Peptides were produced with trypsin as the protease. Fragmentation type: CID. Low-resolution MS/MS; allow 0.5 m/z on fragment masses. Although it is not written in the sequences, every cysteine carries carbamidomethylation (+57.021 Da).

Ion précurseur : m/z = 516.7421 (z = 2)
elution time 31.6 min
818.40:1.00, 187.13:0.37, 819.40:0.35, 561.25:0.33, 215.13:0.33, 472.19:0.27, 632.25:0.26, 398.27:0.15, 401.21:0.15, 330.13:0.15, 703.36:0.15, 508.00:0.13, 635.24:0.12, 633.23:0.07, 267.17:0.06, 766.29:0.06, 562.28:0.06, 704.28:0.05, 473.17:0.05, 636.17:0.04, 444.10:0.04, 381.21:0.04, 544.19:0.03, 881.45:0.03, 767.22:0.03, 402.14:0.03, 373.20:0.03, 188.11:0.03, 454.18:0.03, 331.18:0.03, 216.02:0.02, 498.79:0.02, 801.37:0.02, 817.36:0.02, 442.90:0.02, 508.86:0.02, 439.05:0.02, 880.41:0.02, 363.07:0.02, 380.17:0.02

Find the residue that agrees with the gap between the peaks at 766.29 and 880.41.
Taking the difference yields 114.12, in agreement with asparagine (N), residue mass 114.04.

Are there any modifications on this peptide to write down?
Yes. Present: a heavy SILAC label on K9.

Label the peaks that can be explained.
y2 (267.17) | y3 (398.27) | y4 (561.25) | y5 (632.25) | y6 (703.36) | y7 (818.40) | b2 (215.13) | b3 (330.13) | b4 (401.21) | b5 (472.19) | b6 (635.24) | b7 (766.29) | b8 (880.41) | y3-18 (380.17) | y3-17 (381.21) | y4-17 (544.19) | y7-17 (801.37) | b5-18 (454.18) | a2 (187.13) | a4 (373.20) | parent-18^2 (508.00) | b4 isotope (402.14) | b5 isotope (473.17) | y4 isotope (562.28) | y5 isotope (633.23) | b6 isotope (636.17) | y6 isotope (704.28) | b7 isotope (767.22) | y7 isotope (819.40)

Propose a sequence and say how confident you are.
DVDAAYMNK[+6.0201]
Confidence: very high, 99%

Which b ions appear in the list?
b2, b3, b4, b5, b6, b7 and b8.

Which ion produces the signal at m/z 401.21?
m/z 401.21 is b4: the first 4 residues (DVDA), charge 1+.

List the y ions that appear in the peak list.
y2, y3, y4, y5, y6 and y7.

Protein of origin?
Keratin, type II cytoskeletal 5 (Krt5, Q922U2), residues 272 to 280 (not unique: other genes encoding it, 6).